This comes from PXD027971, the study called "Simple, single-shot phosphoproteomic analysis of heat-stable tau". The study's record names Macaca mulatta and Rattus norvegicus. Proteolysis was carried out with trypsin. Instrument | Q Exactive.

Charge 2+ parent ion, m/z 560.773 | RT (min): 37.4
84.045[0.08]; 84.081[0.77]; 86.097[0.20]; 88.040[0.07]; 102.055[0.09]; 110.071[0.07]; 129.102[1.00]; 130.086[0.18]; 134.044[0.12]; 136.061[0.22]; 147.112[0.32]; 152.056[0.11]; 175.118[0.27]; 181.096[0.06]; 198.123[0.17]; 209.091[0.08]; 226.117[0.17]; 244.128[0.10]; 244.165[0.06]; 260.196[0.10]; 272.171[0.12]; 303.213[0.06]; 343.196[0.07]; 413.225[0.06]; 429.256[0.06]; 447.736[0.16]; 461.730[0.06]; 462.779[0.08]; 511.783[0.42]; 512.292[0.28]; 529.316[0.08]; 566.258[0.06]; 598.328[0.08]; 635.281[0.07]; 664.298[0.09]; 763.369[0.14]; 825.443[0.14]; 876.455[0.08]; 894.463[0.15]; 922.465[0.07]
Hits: {"KS[Phospho]HEAEVLK": "99%"}
Modifications: phosphorylation on S2 | Chemical formula: C45H78N13O18P | Monoisotopic mass: 1119.5325 Da | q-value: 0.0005 | Neutral mass: 1119.531 Da
Explained peaks: [(129.102, "y1-H2O"), (84.081, "K-NH3 immonium"), (511.783, "parent-H3PO4²⁺"), (147.112, "y1"), (86.097, "L/I immonium"), (130.086, "y1-NH3"), (198.123, "b2-H3PO4"), (447.736, "y8-H3PO4²⁺"), (894.463, "y8-H3PO4"), (763.369, "b7-H3PO4"), (825.443, "y7"), (260.196, "y2"), (102.055, "E immonium"), (664.298, "b6-H3PO4"), (84.045, "E-H2O immonium"), (876.455, "b8-H3PO4"), (110.071, "H immonium"), (413.225, "y7²⁺")]